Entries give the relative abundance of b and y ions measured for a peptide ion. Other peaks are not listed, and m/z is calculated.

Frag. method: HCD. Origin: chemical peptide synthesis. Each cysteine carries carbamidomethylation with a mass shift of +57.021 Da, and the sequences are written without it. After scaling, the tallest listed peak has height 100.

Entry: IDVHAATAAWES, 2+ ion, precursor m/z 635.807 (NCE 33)
106.050|13% (y1), 229.118|3% (b2), 235.092|11% (y2), 390.206|2% (b8++)
421.172|4% (y3), 425.725|1% (b9++), 465.246|17% (b4), 518.764|5% (b10++)
536.283|29% (b5), 583.285|2% (b11++), 607.320|27% (b6), 708.367|19% (b7)
779.405|37% (b8), 850.442|100% (b9), 1036.521|16% (b10)

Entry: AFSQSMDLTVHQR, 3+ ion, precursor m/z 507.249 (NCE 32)
175.119|68% (y1), 219.113|52% (b2), 220.622|8% (y3++), 303.178|40% (y2)
306.145|7% (b3), 320.680|12% (y5++), 377.222|27% (y6++), 434.735|27% (y7++)
440.236|100% (y3), 500.256|22% (y8++), 539.305|58% (y4), 543.772|82% (y9++)
607.801|15% (y10++), 640.353|93% (y5), 651.317|80% (y11++), 753.437|53% (y6)
868.464|77% (y7), 999.504|42% (y8), 1086.536|100% (y9)

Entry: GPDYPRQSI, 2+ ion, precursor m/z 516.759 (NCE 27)
132.102|3% (y1), 155.081|13% (b2), 219.134|4% (y2), 270.108|48% (b3)
300.677|1% (y5++), 382.208|2% (y6++), 407.696|1% (b7++), 433.172|11% (b4)
451.212|5% (b8++), 488.248|18% (y8++), 503.294|4% (y4), 600.346|100% (y5)
686.326|2% (b6), 763.410|29% (y6), 814.384|4% (b7), 878.437|32% (y7)
901.416|4% (b8)

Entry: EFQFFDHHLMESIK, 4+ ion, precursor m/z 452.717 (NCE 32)
147.113|85% (y1), 260.197|15% (y2), 332.176|3% (y8+++), 347.229|38% (y3)
360.702|5% (y6++), 370.518|3% (y9+++), 405.177|6% (b3), 419.541|33% (y10+++)
429.231|40% (y7++), 468.564|28% (y11+++), 476.271|41% (y4), 497.761|100% (y8++)
552.245|1% (b4), 555.274|83% (y9++), 560.273|1% (y13+++), 607.312|58% (y5)
628.808|77% (y10++), 702.342|14% (y11++), 720.396|44% (y6), 857.455|41% (y7)
994.514|3% (y8)

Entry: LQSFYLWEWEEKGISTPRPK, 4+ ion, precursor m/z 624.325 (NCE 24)
147.113|3% (y1), 242.150|70% (b2), 249.163|9% (y4++), 299.687|2% (y5++)
329.182|10% (b3), 343.203|8% (y6++), 428.256|2% (y8++), 476.250|5% (b4)
476.593|13% (y12+++), 492.303|7% (y9++), 497.319|26% (y4), 519.607|5% (y13+++)
556.825|8% (y10++), 581.634|20% (y14+++), 598.367|7% (y5), 619.328|12% (y15+++)
621.346|23% (y11++), 639.314|15% (b5), 673.683|24% (y16+++), 685.399|25% (y6)
714.386|82% (y12++), 722.705|9% (y17+++), 751.716|74% (y18+++), 752.398|100% (b6)
778.907|78% (y13++), 783.395|2% (b19+++), 794.402|8% (y19+++), 798.483|2% (y7)
848.904|4% (b13++), 855.505|7% (y8), 871.947|85% (y14++), 928.489|29% (y15++)
938.477|5% (b7), 1010.020|30% (y16++), 1067.520|3% (b8), 1083.555|2% (y17++)
1112.642|2% (y10)

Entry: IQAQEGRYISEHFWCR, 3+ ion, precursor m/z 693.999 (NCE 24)
175.119|1% (y1), 242.150|26% (b2), 313.187|5% (b3), 403.182|9% (y5++)
473.741|2% (b8++), 511.219|2% (y7++), 521.229|6% (y3), 668.297|11% (y4)
706.849|10% (b12++), 755.854|9% (y11++), 780.384|5% (b13++), 805.356|5% (y5)
820.375|9% (y12++), 884.405|16% (y13++), 919.923|100% (y14++), 934.399|1% (y6)
946.474|4% (b8), 983.952|15% (y15++), 1021.431|5% (y7), 1146.590|3% (b10)
1275.633|4% (b11)

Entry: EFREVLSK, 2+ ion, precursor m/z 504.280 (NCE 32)
147.113|68% (y1), 234.145|100% (y2), 331.169|4% (b5++), 347.229|14% (y3)
366.224|1% (y6++), 387.711|1% (b6++), 433.219|8% (b3), 439.758|48% (y7++)
446.297|5% (y4), 562.262|17% (b4), 575.340|4% (y5), 661.330|51% (b5)
731.441|4% (y6), 774.414|72% (b6), 861.446|35% (b7)

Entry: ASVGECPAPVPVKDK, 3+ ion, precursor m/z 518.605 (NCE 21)
147.113|2% (y1), 159.076|19% (b2), 258.145|3% (b3), 293.682|4% (y5++)
315.166|2% (b4), 391.742|4% (y7++), 444.209|3% (b5), 475.787|7% (y9++)
555.802|7% (y10++), 586.356|13% (y5), 604.240|5% (b6), 620.324|5% (y11++)
648.834|100% (y12++), 698.369|74% (y13++), 741.885|21% (y14++), 772.329|4% (b8)
782.477|15% (y7), 950.567|3% (y9)

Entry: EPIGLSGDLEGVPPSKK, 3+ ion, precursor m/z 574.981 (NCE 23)
278.676|8% (y5++), 459.293|1% (y4), 477.785|2% (y9++), 556.345|21% (y5)
563.809|13% (y11++), 607.325|100% (y12++), 663.867|15% (y13++), 692.378|69% (y14++)
712.435|5% (y7), 748.920|18% (y15++), 769.373|2% (b8), 841.478|2% (y8)
882.457|2% (b9), 1068.521|4% (b11)

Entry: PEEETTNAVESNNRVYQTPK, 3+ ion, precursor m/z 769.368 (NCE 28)
147.113|3% (y1), 227.103|49% (b2), 244.166|28% (y2), 345.213|6% (y3)
356.145|23% (b3), 485.188|16% (b4), 586.235|7% (b5), 603.815|9% (y10++)
668.336|10% (y11++), 717.870|11% (y12++), 753.389|12% (y13++), 810.410|20% (y14++)
860.934|32% (y15++), 872.363|1% (b8), 911.458|43% (y16++), 975.979|35% (y17++)
981.445|1% (b17++), 1040.501|100% (y18++), 1105.022|35% (y19++), 1206.623|1% (y10)
1335.665|3% (y11)

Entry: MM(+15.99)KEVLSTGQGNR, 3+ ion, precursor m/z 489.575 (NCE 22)
237.625|5% (y4++), 266.135|11% (y5++), 279.083|3% (b2), 316.659|42% (y6++)
318.148|5% (b5++), 346.183|42% (y3), 360.175|26% (y7++), 374.690|37% (b6++)
416.717|11% (y8++), 418.206|18% (b7++), 468.730|18% (b8++), 474.242|37% (y4)
531.263|100% (y5), 561.270|5% (b10++), 594.820|18% (y11++), 632.311|53% (y6)
635.289|21% (b5), 668.338|21% (y12++), 719.343|66% (y7), 748.373|32% (b6)
835.405|18% (b7), 936.453|5% (b8)

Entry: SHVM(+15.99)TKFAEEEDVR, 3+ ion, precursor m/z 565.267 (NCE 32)
175.119|10% (y1), 225.098|73% (b2), 274.187|100% (y2), 324.167|22% (b3)
350.676|1% (b6++), 389.214|6% (y3), 424.210|5% (b7++), 459.729|3% (b8++)
471.202|7% (b4), 518.257|10% (y4), 524.250|4% (b9++), 561.775|4% (y9++)
572.250|5% (b5), 588.771|2% (b10++), 612.299|4% (y10++), 647.299|21% (y5)
685.816|11% (y11++), 700.345|4% (b6), 710.806|11% (b12++), 735.351|18% (y12++)
776.342|23% (y6), 847.379|33% (y7), 994.448|23% (y8), 1122.543|3% (y9)
1223.590|3% (y10)

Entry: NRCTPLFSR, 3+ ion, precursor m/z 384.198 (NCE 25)
175.119|9% (y1), 205.113|4% (y3++), 216.095|1% (b3++), 262.151|14% (y2)
266.618|6% (b4++), 271.151|6% (b2), 310.182|19% (y5++), 315.145|11% (b5++)
371.687|1% (b6++), 409.219|100% (y3), 431.182|8% (b3), 522.303|34% (y4)
532.230|48% (b4), 619.356|40% (y5), 742.366|4% (b6)